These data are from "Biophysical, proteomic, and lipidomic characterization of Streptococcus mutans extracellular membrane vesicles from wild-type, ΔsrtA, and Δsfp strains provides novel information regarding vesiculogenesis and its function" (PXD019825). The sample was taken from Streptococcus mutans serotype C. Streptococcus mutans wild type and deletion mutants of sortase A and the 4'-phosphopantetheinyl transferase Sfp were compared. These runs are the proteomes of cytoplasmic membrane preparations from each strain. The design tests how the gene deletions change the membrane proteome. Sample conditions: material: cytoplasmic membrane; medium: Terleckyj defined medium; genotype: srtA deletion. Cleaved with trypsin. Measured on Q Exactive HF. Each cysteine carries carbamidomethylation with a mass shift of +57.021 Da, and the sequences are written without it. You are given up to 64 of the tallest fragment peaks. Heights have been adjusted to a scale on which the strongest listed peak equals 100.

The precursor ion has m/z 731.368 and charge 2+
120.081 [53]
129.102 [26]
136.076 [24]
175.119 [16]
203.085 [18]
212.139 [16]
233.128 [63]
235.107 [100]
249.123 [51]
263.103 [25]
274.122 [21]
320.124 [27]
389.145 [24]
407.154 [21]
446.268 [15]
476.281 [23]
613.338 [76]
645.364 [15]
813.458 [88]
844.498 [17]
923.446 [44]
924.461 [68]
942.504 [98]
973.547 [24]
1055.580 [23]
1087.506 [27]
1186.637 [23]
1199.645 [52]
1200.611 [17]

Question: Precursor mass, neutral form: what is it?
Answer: Neutral mass: 1460.721 Da; formula: (m/z − 1.00728) × 2.

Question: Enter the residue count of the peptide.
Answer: 13 residues.

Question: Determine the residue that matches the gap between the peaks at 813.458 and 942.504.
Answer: Observed 129.046, residue mass 129.043, matched to glutamate (E).

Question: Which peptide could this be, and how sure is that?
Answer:
- DFGSIESIHSITR, 99%

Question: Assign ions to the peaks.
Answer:
235.107  a2+
942.504  y8+
813.458  y7+
613.338  y5+
120.081  Imm-F
1199.645  y11+
320.124  b3+
263.103  b2+
389.145  b4-H2O+
1055.580  y9+
476.281  y4+
407.154  b4+
175.119  y1+

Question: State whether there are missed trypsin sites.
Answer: None present.

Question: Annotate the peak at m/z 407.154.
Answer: Ion b4+ is the peak at m/z 407.154: the first 4 residues (DFGS), charge 1+.

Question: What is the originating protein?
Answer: ABC transporter permease/substrate binding protein (IGS65_002940, A0AAX1K4T5), residues 505 to 517 (shared; other genes: 1).